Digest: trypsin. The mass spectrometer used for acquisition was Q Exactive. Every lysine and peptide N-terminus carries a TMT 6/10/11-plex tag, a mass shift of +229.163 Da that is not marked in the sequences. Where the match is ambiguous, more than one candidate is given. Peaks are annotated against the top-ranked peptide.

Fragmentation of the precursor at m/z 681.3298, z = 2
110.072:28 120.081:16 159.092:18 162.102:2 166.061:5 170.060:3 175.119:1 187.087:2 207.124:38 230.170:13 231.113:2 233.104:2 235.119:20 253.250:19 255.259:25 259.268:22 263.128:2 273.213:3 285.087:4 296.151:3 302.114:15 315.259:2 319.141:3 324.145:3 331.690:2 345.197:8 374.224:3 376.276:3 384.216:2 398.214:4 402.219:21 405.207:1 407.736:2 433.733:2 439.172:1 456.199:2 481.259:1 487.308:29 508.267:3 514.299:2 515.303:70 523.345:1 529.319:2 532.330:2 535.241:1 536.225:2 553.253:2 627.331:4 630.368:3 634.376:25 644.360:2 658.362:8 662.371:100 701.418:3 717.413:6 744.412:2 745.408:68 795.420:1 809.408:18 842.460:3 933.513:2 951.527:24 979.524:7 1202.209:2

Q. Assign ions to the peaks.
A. 319.141 = y2 +WN, 456.199 = y3 +H, 553.253 = y4 +P, 345.197 = b1 +D, 402.219 = b2 +G, 515.303 = b3 +I, 662.371 = b4 +F, 809.408 = b5 +M(+15.99), 302.114 = y2-NH3, 439.172 = y3-NH3, 535.241 = y4-H2O, 536.225 = y4-NH3, 644.360 = b4-H2O, 745.408 = b5-CH4SO, 842.460 = b6-CH4SO, 979.524 = b7-CH4SO, 374.224 = a2, 487.308 = a3, 634.376 = a4, 207.124 = PH-CO internal, 235.119 = PH internal, 296.151 = HW-CO internal, 324.145 = HW internal, 110.072 = immonium H, 120.081 = immonium F, 159.092 = immonium W, 230.170 = tag ion

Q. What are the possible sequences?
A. DGIFM(+15.99)PHWN (secure)

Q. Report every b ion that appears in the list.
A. b1, b2, b3, b4 and b5.

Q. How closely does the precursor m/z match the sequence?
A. The computed m/z is 681.3291; the error is therefore +1.0 ppm.

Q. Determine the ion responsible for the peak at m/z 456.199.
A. The peak at m/z 456.199 comes from y3, that is, the last 3 residues (HWN), charge 1+.